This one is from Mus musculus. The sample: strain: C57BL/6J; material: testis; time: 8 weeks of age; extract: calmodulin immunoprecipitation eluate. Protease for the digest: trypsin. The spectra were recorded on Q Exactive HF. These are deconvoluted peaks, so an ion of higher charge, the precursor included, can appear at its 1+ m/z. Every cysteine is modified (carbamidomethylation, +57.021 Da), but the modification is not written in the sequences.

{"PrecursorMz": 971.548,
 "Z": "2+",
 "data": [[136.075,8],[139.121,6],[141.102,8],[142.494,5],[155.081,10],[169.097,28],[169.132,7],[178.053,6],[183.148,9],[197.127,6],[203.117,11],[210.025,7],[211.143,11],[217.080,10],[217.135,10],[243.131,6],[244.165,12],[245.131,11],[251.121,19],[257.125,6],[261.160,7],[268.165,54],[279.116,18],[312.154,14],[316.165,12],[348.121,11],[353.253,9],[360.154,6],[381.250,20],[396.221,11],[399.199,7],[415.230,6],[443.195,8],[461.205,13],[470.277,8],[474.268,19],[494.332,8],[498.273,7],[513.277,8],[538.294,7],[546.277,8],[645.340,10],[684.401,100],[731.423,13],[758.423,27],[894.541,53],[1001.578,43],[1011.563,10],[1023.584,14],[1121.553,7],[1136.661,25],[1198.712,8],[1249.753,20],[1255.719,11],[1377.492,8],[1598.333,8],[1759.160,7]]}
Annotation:
474.268 y5
684.401 y7 +PI
894.541 y9 +PI
1023.584 y10 +E
1136.661 y11 +I
1249.753 y12 +I
279.116 b2 +FM
251.121 a2
257.125 internal GQA
268.165 internal PAV
316.165 internal FPA
381.250 internal PAVI
396.221 internal PIGQ
494.332 internal PAVII
Putative peptide: FMFPAVIIEPIPIGQAAK (strong, 90%)
PTMs: none
Molecular formula: C94H148N20O22S
Backbone bonds with an ion: 7 of 17
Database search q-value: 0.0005
Protein's organism: Mus musculus
Precursor neutral mass: 1941.081 Da
Order taken from the database: F1-M2, F3-V6, P10-I11, P12-I13, G14-K18